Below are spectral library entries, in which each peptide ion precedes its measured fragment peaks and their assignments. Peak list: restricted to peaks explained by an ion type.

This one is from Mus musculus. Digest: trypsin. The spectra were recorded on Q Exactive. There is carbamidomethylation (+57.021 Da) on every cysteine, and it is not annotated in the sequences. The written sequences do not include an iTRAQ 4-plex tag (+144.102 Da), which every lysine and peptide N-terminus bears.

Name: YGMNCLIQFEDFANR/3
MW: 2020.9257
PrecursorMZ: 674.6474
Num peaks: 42
101.071 88 imm Q
102.055 68 imm E
104.053 50 imm M
120.081 530 imm F
133.043 193 imm C(cam)
136.076 155 imm Y
145.109 380 whole tag
158.093 71 y1-NH3+
175.119 351 y1+
242.150 90 int IQ
245.077 62 int ED
249.124 66 int FE-CO
259.107 58 int FE-H2O
272.136 133 y2-NH3+
277.118 51 int FE
289.162 95 y2+
308.173 97 b1+
343.173 60 y3-NH3+
360.199 153 y3+
365.195 104 b2+
392.145 117 int FED
468.240 140 a3+
490.241 65 y4-NH3+
496.235 394 b3+
504.730 101 y8-H2O++
507.268 801 y4+
605.269 50 y5-NH3+
610.279 739 b4+
622.295 380 y5+
733.326 81 y6-H2O+
742.314 378 a5+
751.338 404 y6+
770.309 999 b5+
855.398 180 a6+
881.383 59 y7-NH3+
883.393 450 b6+
898.406 579 y7+
996.473 116 b7+
1008.454 179 y8-H2O+
1009.441 318 y8-NH3+
1026.465 436 y8+
1139.549 185 y9+
How sure: near certain

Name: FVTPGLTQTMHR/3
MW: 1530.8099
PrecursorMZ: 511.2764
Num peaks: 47
101.071 77 imm Q
110.071 161 imm H
120.081 63 imm F
145.108 821 whole tag
155.082 82 int PG
156.593 32 y2++
158.093 52 y1-NH3+
175.119 492 y1+
197.129 86 int LT-H2O
212.103 49 int TQ-H2O
215.139 32 int LT
230.114 124 int TQ
264.182 65 a1+
268.165 46 int PGL
269.106 52 int MH
292.178 315 b1+
295.151 159 y2-NH3+
312.178 258 y2+
327.660 93 y5-H2O++
328.152 83 y5-NH3++
363.251 70 a2+
370.154 36 int TMH
387.190 52 y6++
391.246 415 b2+
426.191 58 y3-NH3+
443.218 322 y3+
464.299 69 a3+
474.283 619 b3-H2O+
492.294 895 b3+
498.213 32 int QTMH
526.257 46 y4-H2O+
527.237 70 y4-NH3+
544.266 883 y4+
571.338 32 b4-H2O+
646.369 999 b5+
654.314 122 y5-H2O+
655.298 270 y5-NH3+
672.325 558 y5+
731.458 114 a6+
755.362 95 y6-H2O+
756.349 73 y6-NH3+
759.453 121 b6+
773.372 598 y6+
842.490 32 b7-H2O+
886.456 41 y7+
943.477 97 y8+
1040.531 54 y9+
How sure: near certain

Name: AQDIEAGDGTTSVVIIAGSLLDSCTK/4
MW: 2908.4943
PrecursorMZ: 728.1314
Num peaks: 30
102.055 125 imm E
145.108 230 whole tag
216.097 97 int AGS
244.093 231 int AGD
258.109 133 int EAG
286.176 117 int SVV
291.215 639 y1+
301.114 103 int AGDG
329.182 99 int IAGS
344.206 94 b2+
374.252 98 y2-H2O+
392.264 517 y2+
459.232 871 b3+
535.264 132 y3-NH3+
552.297 263 y3+
572.315 577 b4+
639.325 857 y4+
701.358 999 b5+
754.351 951 y5+
772.394 308 b6+
829.417 124 b7+
849.431 95 y6-H2O+
867.436 616 y6+
944.442 340 b8+
980.517 122 y7+
1001.464 132 b9+
1124.572 284 y9+
1195.614 294 y10+
1272.578 119 b12-H2O+
1308.691 102 y11+
How sure: near certain

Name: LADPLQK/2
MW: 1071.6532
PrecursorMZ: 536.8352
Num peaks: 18
101.071 35 imm Q
145.108 370 whole tag
230.198 74 a1+
258.193 111 b1+
291.215 407 y1+
329.230 55 b2+
339.203 34 int PLQ
401.264 74 y2-H2O+
402.247 155 y2-NH3+
419.273 150 y2+
444.258 697 b3+
532.358 94 y3+
611.399 20 y4-H2O+
612.384 27 y4-NH3+
629.411 999 y4+
654.395 29 b5+
744.440 52 y5+
815.477 109 y6+
How sure: near certain